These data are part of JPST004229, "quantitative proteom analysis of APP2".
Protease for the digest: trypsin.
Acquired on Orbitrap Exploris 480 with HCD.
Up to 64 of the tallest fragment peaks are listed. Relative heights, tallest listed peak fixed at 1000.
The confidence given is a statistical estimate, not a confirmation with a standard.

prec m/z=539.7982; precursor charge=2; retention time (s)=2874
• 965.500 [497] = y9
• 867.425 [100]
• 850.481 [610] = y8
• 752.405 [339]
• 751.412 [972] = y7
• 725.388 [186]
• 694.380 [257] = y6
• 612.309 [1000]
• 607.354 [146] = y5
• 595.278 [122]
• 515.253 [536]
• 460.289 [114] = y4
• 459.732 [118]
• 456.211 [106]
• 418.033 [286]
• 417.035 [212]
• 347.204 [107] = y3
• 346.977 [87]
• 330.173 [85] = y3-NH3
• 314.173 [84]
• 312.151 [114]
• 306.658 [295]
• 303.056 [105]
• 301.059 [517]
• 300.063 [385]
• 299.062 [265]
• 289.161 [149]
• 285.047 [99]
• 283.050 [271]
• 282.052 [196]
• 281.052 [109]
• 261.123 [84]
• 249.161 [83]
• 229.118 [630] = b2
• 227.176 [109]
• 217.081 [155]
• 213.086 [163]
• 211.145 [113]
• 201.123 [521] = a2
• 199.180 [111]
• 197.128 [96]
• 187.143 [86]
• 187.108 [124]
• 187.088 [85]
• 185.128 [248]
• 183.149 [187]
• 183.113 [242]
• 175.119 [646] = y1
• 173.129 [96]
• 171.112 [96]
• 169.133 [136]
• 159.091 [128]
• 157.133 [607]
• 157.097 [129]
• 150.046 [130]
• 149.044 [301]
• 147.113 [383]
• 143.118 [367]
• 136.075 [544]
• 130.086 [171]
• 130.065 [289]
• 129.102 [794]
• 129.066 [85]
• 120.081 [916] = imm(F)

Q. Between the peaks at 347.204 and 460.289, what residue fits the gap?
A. It works out to 113.085, which fits leucine or isoleucine (L/I) (residue mass 113.084).

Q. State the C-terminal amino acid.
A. Arginine [R].

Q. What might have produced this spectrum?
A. IDVGSFLTAR
Chance of being right: 0.99
Competing matches: none in contention

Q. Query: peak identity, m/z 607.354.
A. Assignment for m/z 607.354: y5, i.e. the last 5 residues (FLTAR), charge 1+.

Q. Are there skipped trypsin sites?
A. No.

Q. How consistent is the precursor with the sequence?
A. The m/z calculates to 539.7982, so the error is 0.0 ppm.